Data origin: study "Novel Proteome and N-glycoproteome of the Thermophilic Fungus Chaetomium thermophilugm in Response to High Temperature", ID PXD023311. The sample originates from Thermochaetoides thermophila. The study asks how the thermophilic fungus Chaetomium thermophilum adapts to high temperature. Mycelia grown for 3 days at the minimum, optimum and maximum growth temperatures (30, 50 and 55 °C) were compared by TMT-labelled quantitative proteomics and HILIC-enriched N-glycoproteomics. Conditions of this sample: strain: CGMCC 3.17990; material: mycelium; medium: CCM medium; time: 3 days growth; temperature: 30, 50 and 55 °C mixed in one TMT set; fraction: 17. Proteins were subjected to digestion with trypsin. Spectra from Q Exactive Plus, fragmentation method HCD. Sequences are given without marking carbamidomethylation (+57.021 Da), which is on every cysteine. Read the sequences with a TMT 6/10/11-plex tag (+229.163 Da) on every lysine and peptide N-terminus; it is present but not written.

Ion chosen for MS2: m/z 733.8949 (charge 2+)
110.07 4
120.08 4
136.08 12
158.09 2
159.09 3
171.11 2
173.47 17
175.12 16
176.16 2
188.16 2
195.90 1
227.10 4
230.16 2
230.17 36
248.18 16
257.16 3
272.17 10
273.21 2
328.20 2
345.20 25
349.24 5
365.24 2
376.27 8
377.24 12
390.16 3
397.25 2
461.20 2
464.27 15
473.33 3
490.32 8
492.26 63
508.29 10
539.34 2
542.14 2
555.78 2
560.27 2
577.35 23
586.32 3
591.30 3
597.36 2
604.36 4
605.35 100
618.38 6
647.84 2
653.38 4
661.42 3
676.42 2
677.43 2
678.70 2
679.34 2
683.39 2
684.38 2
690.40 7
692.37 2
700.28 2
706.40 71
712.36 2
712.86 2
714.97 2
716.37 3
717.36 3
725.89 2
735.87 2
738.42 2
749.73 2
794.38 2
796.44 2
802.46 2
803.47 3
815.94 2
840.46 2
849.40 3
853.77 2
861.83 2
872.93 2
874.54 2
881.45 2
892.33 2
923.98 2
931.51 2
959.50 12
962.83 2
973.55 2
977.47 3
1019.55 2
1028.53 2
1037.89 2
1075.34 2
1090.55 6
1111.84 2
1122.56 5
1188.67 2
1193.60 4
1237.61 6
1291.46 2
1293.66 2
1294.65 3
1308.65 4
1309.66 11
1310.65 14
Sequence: FLQDPQ(deam)YAVR
Match confidence: 0.98
Modifications: deamidation on Q6
Molecular formula: C65[13C]4H104N15[15N]O19
Theoretical neutral mass: 1465.7768 Da
Error: -1.1 ppm
Explained intensity: 23%
Bonds covered: 7 of 9
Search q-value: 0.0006
Protein match: NmrA-like domain-containing protein (CTHT_0072310, G0SFV9)
Taxon: Chaetomium thermophilum
Order taken from the database: D4-Q6
Identified fragments:
- F immonium, 120.08
- Y immonium, 136.08
- y1-NH3, 158.09
- y1, 175.12
- cleaved tag, 230.17
- y2-NH3, 257.16
- y3-NH3, 328.20
- a1, 349.24
- b1, 377.24
- b2, 490.32
- y4, 508.29
- b3, 618.38
- y6-NH3, 717.36
- y7, 849.40
- a6, 931.51
- b6, 959.50
- y8, 977.47
- y9, 1090.55
- b7, 1122.56
- b8, 1193.60